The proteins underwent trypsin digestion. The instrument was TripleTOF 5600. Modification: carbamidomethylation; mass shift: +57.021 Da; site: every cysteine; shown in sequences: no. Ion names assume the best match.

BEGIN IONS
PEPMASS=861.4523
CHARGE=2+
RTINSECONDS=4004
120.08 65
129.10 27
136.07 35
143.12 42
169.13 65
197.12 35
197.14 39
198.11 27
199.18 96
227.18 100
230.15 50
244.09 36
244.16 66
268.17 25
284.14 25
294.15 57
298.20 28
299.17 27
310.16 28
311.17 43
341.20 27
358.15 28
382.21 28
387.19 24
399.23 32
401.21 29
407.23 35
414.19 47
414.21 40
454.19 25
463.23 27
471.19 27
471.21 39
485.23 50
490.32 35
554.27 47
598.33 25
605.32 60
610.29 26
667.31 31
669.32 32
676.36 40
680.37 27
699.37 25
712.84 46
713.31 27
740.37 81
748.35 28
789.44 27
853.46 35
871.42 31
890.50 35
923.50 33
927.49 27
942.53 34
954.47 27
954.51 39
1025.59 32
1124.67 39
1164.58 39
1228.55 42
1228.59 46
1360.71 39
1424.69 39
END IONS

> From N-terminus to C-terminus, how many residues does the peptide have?
The peptide has 15 residues.

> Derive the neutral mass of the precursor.
Computed: 1720.890 Da. Method: (m/z − 1.00728) × 2.

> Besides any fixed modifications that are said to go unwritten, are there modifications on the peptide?
Reportable modification: yes; oxidation on M14.

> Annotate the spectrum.
imm(F) (120.08); a(2) (199.18); b(2) (227.18); y(2)-CH4SO (230.15); APV internal (268.17); y(2) (294.15); PVN internal (311.17); APVN internal (382.21); y(3) (407.23); y(5) (669.32); y(6)-CH4SO (676.36); y(12)++ (712.84); y(6) (740.37); y(7) (853.46); y(8)-CH4SO (890.50); y(8) (954.51); y(10) (1228.59); y(12) (1424.69)

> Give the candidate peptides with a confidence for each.
LLAPVNCTIADFLM[+15.9949]K
Confidence: very high, 99%
Could also be: none in contention

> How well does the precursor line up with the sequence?
The error is +0.5 ppm, given a calculated m/z of 861.4519.